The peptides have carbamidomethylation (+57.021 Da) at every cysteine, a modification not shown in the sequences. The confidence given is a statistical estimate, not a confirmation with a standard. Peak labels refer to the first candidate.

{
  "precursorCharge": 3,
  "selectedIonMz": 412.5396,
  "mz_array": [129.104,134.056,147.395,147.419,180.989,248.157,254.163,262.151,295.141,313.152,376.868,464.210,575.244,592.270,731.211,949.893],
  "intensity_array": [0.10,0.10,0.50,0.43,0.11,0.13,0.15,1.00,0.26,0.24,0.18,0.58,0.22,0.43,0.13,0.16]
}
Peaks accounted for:
y2+ +SR	262.151
y4+ +SD	464.210
y5+ +Q	592.270
y5-NH3+	575.244
Possible sequences:
#1 KAIEMAQSDSR [0.90]
PTMs: none | Chemical formula: C49H86N16O19S | Calculated mass: 1234.5976 Da | Share of listed intensity explained: 47% | Backbone bonds with an ion: 3 of 10 | Observed mass: 1234.597 Da

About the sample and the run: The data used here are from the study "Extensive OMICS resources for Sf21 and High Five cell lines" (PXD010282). The study's record names Spodoptera frugiperda and Trichoplusia ni. Experimental condition: strain: High Five; material: cells; extract: tryptic peptides, high pH reversed-phase prefractionated; method: MaxQuant Andromeda peak list, HCD FTMS. Proteolytic enzyme: trypsin. Where isotope peaks gave a fragment's charge, it was converted to its singly charged m/z.